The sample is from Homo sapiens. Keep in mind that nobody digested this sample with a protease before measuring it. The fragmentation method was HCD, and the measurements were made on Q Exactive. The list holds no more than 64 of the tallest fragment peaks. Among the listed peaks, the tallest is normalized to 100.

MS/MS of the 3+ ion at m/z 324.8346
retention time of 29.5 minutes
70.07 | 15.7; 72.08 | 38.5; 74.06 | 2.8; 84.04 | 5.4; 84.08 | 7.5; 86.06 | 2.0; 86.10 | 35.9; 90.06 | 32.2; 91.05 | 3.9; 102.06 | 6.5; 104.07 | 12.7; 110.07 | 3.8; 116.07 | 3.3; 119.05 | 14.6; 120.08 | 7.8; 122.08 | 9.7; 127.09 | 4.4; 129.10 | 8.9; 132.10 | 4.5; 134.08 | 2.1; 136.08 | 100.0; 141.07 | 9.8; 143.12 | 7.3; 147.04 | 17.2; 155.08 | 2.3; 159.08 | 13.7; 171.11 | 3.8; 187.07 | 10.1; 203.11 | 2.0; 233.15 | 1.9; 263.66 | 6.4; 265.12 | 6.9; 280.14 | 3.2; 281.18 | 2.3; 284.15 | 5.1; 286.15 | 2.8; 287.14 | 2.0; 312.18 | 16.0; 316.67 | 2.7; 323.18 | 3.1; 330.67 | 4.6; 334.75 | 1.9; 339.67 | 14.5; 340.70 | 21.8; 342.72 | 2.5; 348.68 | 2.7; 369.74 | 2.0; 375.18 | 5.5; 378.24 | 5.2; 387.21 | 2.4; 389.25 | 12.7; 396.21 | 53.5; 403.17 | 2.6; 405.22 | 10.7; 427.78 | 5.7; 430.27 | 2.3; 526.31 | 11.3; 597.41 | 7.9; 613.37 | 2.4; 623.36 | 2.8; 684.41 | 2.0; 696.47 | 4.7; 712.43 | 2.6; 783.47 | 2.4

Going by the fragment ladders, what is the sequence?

Neutral mass 971.482 Da (precursor m/z 324.8346, 3+).

Beginning at water plus a proton (19.018), read the y ions from the C-terminus:
y1 132.10: +113.08 = L/I
y2 233.15: +101.05 = T
y3 389.25: +156.10 = R
y4 526.31: +137.06 = H
y5 623.36: +97.05 = P
MH+ exceeds the last y ion by 349.13, corresponding to perhaps W + Y (order unknown)

So far the sequence reads {349.13}PHRTL, with masses in place of the unread parts. Any L could be I.

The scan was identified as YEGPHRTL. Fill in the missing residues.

The gap of 349.13 is YEG, calculated 349.127.
Whole peptide: calculated 971.482 Da, measured 971.482.

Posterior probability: 99%
Fragment assignments:
immonium Y	136.08
y7-H2O^2+	396.21
immonium L/I	86.10
y6^2+	340.70
y5^2+	312.18
immonium P	70.07
int EG-CO	159.08
y3	389.25
y4	526.31
y7^2+	405.22
int EG	187.07
a2	265.12
immonium E	102.06
y4^2+	263.66
immonium E-H2O	84.04
y1	132.10
int GP-CO	127.09
immonium H	110.07
immonium T	74.06
y5	623.36
int GP	155.08
y2	233.15